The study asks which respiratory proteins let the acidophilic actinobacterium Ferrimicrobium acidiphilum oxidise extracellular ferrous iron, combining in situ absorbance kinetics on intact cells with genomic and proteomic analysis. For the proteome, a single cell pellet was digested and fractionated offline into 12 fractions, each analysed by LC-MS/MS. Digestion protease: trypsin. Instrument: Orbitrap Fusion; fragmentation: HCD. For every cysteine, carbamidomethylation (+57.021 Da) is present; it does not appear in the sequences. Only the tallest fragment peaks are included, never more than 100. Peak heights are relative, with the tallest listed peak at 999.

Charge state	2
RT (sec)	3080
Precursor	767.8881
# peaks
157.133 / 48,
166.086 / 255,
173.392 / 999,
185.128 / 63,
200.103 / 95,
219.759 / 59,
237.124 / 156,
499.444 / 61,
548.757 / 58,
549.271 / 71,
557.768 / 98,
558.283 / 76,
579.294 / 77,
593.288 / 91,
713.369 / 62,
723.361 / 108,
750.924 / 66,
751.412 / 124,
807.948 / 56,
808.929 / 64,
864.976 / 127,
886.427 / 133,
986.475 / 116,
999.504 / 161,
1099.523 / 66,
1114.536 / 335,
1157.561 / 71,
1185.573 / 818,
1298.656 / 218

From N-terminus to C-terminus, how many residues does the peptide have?
Residue count: 13.

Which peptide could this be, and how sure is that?
  AQSWLHYIDALAF, 99%

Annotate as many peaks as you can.
166.086 is y1; 237.124 is y2; 200.103 is b2; 723.361 is b6; 886.427 is b7; 999.504 is b8; 1114.536 is b9; 557.768 is b9^2+; 1185.573 is b10; 593.288 is b10^2+; 1298.656 is b11; 548.757 is b9-18^2+; 157.133 is internal AL-28; 185.128 is internal AL

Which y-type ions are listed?
y1 and y2.

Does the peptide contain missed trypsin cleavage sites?
No.

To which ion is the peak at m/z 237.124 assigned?
m/z 237.124 is identified as y2, representing the last 2 residues (AF), charge 1+.

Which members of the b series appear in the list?
b2, b6, b7, b8, b9, b10 and b11.